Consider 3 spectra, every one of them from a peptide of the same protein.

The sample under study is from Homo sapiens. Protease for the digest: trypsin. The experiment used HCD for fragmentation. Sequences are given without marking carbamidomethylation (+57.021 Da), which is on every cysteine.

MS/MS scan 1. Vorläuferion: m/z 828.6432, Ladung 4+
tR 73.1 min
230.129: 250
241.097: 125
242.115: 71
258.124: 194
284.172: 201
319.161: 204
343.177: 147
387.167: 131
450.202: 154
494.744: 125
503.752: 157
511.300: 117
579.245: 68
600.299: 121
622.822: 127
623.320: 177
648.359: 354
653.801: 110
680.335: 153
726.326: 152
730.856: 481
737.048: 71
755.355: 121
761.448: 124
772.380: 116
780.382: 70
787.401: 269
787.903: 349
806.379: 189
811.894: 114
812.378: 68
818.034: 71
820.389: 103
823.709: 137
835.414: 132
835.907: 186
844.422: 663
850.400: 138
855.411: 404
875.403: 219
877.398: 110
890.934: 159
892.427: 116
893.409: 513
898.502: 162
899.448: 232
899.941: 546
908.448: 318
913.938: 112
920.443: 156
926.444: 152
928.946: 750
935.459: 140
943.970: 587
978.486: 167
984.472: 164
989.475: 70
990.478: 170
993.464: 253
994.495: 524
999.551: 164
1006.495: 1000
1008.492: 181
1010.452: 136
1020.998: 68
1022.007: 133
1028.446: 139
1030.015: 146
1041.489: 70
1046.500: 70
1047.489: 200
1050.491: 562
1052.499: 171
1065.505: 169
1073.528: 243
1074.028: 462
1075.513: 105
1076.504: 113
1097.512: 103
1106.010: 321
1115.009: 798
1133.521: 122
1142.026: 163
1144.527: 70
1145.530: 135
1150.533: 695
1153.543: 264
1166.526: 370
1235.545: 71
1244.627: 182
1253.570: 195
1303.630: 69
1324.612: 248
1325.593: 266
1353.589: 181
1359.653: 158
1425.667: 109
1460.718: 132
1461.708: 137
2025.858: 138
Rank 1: (+43.01)-LWFRCSLCSATAQNLTDMNTHIHQVHK [almost certain]
What each peak is: 284.172 -> y2 | 511.300 -> y4 | 648.359 -> y5 | 761.448 -> y6 | 898.502 -> y7 | 999.551 -> y8 | 1244.627 -> y10 | 622.822 -> y10 2+ | 1359.653 -> y11 | 680.335 -> y11 2+ | 1460.718 -> y12 | 730.856 -> y12 2+ | 787.401 -> y13 2+ | 844.422 -> y14 2+ | 908.448 -> y15 2+ | 943.970 -> y16 2+ | 994.495 -> y17 2+ | 1030.015 -> y18 2+ | 1073.528 -> y19 2+ | 1153.543 -> y20 2+ | 990.478 -> y25 3+ | 1052.499 -> y26 3+ | 343.177 -> b2 | 806.379 -> b5 | 893.409 -> b6 | 1006.495 -> b7 | 503.752 -> b7 2+ | 1166.526 -> b8 | 1253.570 -> b9 | 926.444 -> b15 2+ | 835.414 -> y14-H2O 2+ | 835.907 -> y14-NH3 2+ | 899.448 -> y15-H2O 2+ | 899.941 -> y15-NH3 2+ | 935.459 -> y16-NH3 2+ | 1020.998 -> y18-H2O 2+ | 875.403 -> b6-H2O | 989.475 -> b7-NH3 | 494.744 -> b7-H2O 2+ | 1235.545 -> b9-H2O | 653.801 -> b10-H2O 2+ | 623.320 -> y10 2+ iso1 | 787.903 -> y13 2+ iso1 | 1074.028 -> y19 2+ iso1

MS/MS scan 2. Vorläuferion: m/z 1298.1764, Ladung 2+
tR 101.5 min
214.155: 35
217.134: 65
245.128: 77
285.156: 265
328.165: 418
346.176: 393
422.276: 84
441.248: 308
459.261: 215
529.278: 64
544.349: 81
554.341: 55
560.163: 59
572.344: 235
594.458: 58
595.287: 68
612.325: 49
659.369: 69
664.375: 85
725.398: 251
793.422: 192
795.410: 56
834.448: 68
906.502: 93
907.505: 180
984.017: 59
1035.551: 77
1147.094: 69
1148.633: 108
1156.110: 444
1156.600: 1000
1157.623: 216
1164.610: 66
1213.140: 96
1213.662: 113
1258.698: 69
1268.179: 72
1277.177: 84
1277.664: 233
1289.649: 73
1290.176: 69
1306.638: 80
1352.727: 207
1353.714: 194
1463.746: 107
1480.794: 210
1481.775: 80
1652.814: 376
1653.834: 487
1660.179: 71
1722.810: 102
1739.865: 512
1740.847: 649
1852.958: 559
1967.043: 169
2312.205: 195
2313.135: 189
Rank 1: (+43.01)-QIPFTILSGDQGFLELENQFKK [almost certain]
What each peak is: 422.276 -> y3 | 664.375 -> y5 | 793.422 -> y6 | 906.502 -> y7 | 1035.551 -> y8 | 1148.633 -> y9 | 1352.727 -> y11 | 1480.794 -> y12 | 1652.814 -> y14 | 1739.865 -> y15 | 1852.958 -> y16 | 1156.110 -> y20 2+ | 285.156 -> b2 | 529.278 -> b4 | 1463.746 -> y12-NH3 | 1722.810 -> y15-NH3 | 1147.094 -> y20-H2O 2+ | 612.325 -> b5-H2O | 725.398 -> b6-H2O | 1289.649 -> precursor-NH3 2+ | 328.165 -> int PFT-H2O | 346.176 -> int PFT | 459.261 -> int IPFT | 572.344 -> int PFTIL

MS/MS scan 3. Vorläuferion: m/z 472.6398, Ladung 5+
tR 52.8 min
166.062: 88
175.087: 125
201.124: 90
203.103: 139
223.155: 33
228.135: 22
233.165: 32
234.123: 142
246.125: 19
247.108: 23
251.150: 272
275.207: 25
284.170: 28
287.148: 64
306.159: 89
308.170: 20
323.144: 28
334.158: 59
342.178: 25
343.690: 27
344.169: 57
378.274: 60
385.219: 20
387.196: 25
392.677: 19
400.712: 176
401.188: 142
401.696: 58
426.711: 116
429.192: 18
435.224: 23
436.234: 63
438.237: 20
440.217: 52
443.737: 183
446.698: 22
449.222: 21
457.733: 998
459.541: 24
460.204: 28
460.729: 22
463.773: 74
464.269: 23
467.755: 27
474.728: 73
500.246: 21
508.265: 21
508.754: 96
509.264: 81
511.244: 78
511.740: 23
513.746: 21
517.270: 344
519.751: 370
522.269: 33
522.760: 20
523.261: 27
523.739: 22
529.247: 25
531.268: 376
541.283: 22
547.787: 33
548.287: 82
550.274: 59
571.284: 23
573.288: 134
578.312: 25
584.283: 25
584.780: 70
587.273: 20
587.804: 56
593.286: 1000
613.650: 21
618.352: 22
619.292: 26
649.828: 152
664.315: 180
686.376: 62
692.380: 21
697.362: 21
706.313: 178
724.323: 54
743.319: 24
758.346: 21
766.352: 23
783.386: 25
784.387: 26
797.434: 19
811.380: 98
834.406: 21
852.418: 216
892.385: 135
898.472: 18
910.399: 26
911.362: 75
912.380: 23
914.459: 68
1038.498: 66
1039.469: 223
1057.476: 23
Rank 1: IHGGAHLNNFLFWCRTCKK [almost certain]
What each peak is: 275.207 -> y2 | 692.380 -> y5 | 852.418 -> y6 | 426.711 -> y6 2+ | 1038.498 -> y7 | 519.751 -> y7 2+ | 593.286 -> y8 2+ | 649.828 -> y9 2+ | 251.150 -> b2 | 308.170 -> b3 | 436.234 -> b5 | 573.288 -> b6 | 287.148 -> b6 2+ | 686.376 -> b7 | 343.690 -> b7 2+ | 400.712 -> b8 2+ | 914.459 -> b9 | 457.733 -> b9 2+ | 531.268 -> b10 2+ | 587.804 -> b11 2+ | 834.406 -> b14 2+ | 511.244 -> y7-NH3 2+ | 584.283 -> y8-H2O 2+ | 783.386 -> b8-NH3 | 449.222 -> b9-NH3 2+ | 223.155 -> a2 | 228.135 -> int LN | 323.144 -> int HGGA | 342.178 -> int LNN | 522.269 -> int NFLF | 784.387 -> b8-NH3 iso1

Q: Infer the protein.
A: E3 SUMO-protein ligase ZNF451 (ZNF451, Q9Y4E5).

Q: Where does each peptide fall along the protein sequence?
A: IHGGAHLNNFLFWCRTCKK (520-538), LWFRCSLCSATAQNLTDMNTHIHQVHK (751-777), QIPFTILSGDQGFLELENQFKK (972-993).

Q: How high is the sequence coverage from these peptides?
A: Of the 1061 residues in the protein, the peptides cover 68, or 6%.